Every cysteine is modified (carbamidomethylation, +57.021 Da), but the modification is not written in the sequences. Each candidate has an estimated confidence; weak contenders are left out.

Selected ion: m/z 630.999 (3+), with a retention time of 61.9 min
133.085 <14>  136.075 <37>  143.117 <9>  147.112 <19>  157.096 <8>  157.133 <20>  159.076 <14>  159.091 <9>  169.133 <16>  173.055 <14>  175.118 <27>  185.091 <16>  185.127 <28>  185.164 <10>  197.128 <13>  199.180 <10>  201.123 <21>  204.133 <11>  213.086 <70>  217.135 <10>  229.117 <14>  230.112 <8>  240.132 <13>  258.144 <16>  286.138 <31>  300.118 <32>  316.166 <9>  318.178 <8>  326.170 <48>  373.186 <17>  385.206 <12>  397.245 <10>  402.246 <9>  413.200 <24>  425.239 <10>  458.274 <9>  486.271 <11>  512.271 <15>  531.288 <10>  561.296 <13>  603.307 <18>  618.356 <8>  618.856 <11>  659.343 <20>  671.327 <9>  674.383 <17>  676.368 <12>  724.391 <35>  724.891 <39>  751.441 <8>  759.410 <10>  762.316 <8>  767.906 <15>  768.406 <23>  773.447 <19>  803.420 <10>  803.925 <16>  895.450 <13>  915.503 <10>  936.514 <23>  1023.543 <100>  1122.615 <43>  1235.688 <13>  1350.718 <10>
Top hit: GDIASPDLVSYVLREEK
Probability correct: 0.99
Modifications: none | Elemental formula: C83H135N21O29 | Calculated monoisotopic mass: 1889.9735 Da | Intensity explained: 54% | Backbone bonds with an ion: 13 of 16 | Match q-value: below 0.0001 | Observed mass: 1889.975 Da
Annotated peaks: 1023.543 y8 | 326.170 PDL internal | 1122.615 y9 | 724.891 y12++ M+1 | 136.075 imm Y | 724.391 y12++ | 300.118 SPD internal | 286.138 b3 | 413.200 SPDL internal | 768.406 y13++ M+1 | 936.514 y7 | 773.447 y6 | 147.112 y1 | 674.383 y5 | 258.144 a3 | 803.925 y14++ M+1 | 512.271 y8++ | 767.906 y13++ | 173.055 b2 | 561.296 y4 | 1235.688 y10 | 618.856 y10++ M+1 | 803.420 y14++ | 1350.718 y11 | 425.239 PDLV internal | 618.356 y10++

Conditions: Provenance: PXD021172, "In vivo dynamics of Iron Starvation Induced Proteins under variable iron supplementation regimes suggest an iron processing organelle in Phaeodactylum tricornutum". This one is from Phaeodactylum tricornutum. Conditions of this sample: material: cells. Proteolytic enzyme: trypsin. Instrument: Q Exactive Plus.